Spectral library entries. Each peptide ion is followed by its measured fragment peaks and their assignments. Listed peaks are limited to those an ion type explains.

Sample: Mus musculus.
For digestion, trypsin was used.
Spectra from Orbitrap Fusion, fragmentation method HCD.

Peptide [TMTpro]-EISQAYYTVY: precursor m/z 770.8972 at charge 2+
101.071 = 6.1 "immonium Q"; 136.076 = 85.5 "immonium Y"; 173.129 = 13.9 "IS-CO internal"; 182.081 = 5.3 "y1"
201.123 = 8.1 "IS internal"; 235.108 = 5.0 "AY internal"; 247.108 = 13.0 "YT-H2O internal"; 265.119 = 5.2 "YT internal"
281.150 = 5.9 "y2"; 305.215 = 7.1 "whole tag"; 434.259 = 17.8 "b1"; 547.343 = 22.8 "b2"
616.365 = 12.7 "b3-H2O"; 634.375 = 13.9 "b3"; 734.439 = 5.3 "a4"; 744.422 = 8.1 "b4-H2O"
762.434 = 37.1 "b4"; 805.478 = 6.0 "a5"; 815.461 = 3.2 "b5-H2O"; 833.471 = 100.0 "b5"
968.537 = 9.3 "a6"; 996.534 = 37.8 "b6"; 1242.636 = 12.4 "b8-H2O"
Match confidence: 0.99

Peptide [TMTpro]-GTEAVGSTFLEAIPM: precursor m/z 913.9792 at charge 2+
120.081 = 38.4 "immonium F"; 247.112 = 100.0 "y2"; 314.171 = 7.6 "LEA internal"; 390.203 = 8.0 "FLE internal"
592.329 = 25.8 "b3"; 663.365 = 70.1 "b4"; 734.439 = 12.7 "a5"; 762.434 = 82.0 "b5"
819.455 = 36.4 "b6"; 888.475 = 16.9 "b7-H2O"; 906.486 = 22.5 "b7"; 989.525 = 68.6 "b8-H2O"
1007.534 = 41.4 "b8"; 1136.593 = 22.4 "b9-H2O"; 1154.606 = 27.5 "b9"; 1267.692 = 14.3 "b10"
1396.719 = 19.6 "b11"; 1467.771 = 23.8 "b12"
Match confidence: 0.99